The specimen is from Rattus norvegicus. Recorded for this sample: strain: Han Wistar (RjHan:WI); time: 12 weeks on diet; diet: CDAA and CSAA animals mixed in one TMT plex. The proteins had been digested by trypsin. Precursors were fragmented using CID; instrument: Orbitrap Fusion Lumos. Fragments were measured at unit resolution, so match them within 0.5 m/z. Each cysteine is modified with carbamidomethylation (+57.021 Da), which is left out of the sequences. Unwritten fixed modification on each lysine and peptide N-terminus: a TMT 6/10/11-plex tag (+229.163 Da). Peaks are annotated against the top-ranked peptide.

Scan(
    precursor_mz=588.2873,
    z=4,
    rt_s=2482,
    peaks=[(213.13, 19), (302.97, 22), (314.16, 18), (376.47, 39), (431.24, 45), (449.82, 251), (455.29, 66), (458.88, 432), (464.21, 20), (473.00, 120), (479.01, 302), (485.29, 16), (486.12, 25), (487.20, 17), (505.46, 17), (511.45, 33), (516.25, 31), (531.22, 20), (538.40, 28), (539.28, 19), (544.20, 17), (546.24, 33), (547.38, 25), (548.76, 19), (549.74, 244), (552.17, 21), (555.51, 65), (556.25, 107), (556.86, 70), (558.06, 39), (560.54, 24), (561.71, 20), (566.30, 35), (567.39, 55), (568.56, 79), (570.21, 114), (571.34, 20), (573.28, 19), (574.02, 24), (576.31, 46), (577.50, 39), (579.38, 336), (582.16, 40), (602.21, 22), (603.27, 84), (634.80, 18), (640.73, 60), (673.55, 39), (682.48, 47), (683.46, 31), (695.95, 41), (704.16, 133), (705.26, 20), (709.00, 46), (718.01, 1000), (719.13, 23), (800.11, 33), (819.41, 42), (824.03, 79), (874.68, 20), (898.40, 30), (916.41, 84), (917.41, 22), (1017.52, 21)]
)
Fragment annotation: y3 +QQR 431.24 | y4 +D 546.24 | y5 +G 603.27 | y6 +T 704.16 | y7 +D 819.41 | y8 +P 916.41 | y8²⁺ 458.88 | y14²⁺ 800.11 | y15³⁺ +H 579.38 | b7²⁺ 567.39 | b9²⁺ +ET 682.48 | b10²⁺ +A 718.01 | b10³⁺ 479.01 | b12²⁺ +PD 824.03 | b12³⁺ 549.74 | y8-H2O 898.40 | b10-H2O³⁺ 473.00 | y6 iso1 705.26 | y8 iso1 917.41
Match: QQEHPRQETAPDTGDQQR
Chance of being right: 99%
Molecular formula: C92[13C]4H153N32[15N]O36
Error: -2.5 ppm
Bond coverage: 10 of 17
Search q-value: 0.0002
Residues whose order the peaks leave open: Q1-E3, P5-Q7, E8-T9, Q16-R18